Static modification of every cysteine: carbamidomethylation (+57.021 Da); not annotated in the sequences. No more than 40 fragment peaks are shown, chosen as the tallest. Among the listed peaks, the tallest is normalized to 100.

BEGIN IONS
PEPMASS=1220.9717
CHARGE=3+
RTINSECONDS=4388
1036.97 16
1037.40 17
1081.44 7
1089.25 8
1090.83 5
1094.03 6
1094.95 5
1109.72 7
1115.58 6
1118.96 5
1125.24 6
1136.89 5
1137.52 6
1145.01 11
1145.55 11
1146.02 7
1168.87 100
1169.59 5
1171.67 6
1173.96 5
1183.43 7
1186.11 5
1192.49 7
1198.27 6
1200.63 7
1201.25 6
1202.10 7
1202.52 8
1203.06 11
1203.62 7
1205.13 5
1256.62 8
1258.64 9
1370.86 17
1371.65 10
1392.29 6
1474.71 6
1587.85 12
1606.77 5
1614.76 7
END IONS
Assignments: 1037.40 y20^2+, 1145.55 b22^2+, 1370.86 y13, 1392.29 y27^2+, 1474.71 b14, 1587.85 b15
ID: FTQANSEVSALLGRIPSAVGYQPTLASDLGALQER via the M+1 peak [0.75]
Observed mass: 3659.893 Da (M+1 peak)

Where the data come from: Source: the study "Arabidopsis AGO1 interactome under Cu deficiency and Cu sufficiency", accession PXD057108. Sample origin: Arabidopsis thaliana. Conditions of this sample: strain: Col-0; material: seedlings; time: 12 days growth; extract: Strep-Tactin affinity purification of TST-AGO1 complexes. For digestion, trypsin was used. MS2 spectra: CID, acquired on Orbitrap Fusion. Fragment tolerance: 0.5 m/z.